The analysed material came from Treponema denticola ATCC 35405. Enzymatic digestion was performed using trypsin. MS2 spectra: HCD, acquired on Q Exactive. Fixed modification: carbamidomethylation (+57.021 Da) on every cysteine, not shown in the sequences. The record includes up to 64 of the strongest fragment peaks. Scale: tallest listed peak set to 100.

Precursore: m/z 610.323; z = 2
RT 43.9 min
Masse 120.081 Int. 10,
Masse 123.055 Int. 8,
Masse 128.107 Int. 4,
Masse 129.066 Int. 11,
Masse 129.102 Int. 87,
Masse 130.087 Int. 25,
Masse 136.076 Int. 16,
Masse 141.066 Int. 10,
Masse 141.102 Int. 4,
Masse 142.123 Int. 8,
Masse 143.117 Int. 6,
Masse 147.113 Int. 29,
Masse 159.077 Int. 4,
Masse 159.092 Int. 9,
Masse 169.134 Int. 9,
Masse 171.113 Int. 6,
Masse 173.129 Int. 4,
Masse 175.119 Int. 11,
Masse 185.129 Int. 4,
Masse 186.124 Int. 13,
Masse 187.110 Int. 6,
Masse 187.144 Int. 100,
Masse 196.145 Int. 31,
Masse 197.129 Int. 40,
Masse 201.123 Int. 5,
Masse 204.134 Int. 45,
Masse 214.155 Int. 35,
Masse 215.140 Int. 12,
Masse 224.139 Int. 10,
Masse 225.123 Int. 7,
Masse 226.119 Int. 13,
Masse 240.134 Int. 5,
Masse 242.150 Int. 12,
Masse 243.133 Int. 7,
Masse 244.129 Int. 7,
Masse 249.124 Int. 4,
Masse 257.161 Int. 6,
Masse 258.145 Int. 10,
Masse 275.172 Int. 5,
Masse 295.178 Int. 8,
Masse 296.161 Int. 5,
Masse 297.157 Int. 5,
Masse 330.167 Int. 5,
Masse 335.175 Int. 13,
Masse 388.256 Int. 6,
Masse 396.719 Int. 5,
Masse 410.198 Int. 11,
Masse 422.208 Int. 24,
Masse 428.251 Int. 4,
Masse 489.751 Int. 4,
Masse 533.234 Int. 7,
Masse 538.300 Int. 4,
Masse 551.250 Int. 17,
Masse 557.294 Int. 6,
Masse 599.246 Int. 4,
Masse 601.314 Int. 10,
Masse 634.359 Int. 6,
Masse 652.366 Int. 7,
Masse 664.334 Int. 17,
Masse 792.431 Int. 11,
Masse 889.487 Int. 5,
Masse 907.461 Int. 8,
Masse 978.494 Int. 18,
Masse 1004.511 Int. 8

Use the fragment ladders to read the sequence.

The precursor sits at m/z 610.323 with charge 2+, so the neutral mass is 1218.631 Da.

y ions, from the C-terminus, starting at water plus a proton (19.018):
y1 147.113: +128.095 = K
y2 204.134: +57.021 = G
y3 335.175: +131.041 = M
y4 422.208: +87.033 = S
y5 551.250: +129.042 = E
y6 664.334: +113.084 = L/I
y7 792.431: +128.097 = K
y8 907.461: +115.030 = D
y9 978.494: +71.033 = A
Taking the last y ion from MH+ leaves 241.14 = a gap, perhaps L/I + Q

Combined: <241.14>ADKLESMGK. These steps give only the mass of each gap. L = Leu or Ile.

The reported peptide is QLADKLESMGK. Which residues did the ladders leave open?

Gap 241.14 -> QL (241.143)
Its calculated mass is 1218.628 Da, and the precursor gives 1218.631.

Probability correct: 99%
Peak assignments: 129.10 y1-H2O, 130.09 y1-NH3, 147.11 y1, 186.12 y2-H2O, 187.11 y2-NH3, 204.13 y2, 214.16 a2, 224.14 b2-H2O, 225.12 b2-NH3, 242.15 b2, 295.18 b3-H2O, 296.16 b3-NH3, 330.17 int(LES), 335.18 y3, 396.72 y7^2, 422.21 y4, 428.25 int(LADK), 489.75 y9^2, 538.30 b5-H2O, 551.25 y5, 601.31 p-H2O^2, 652.37 b6-NH3, 664.33 y6, 792.43 y7, 907.46 y8, 978.49 y9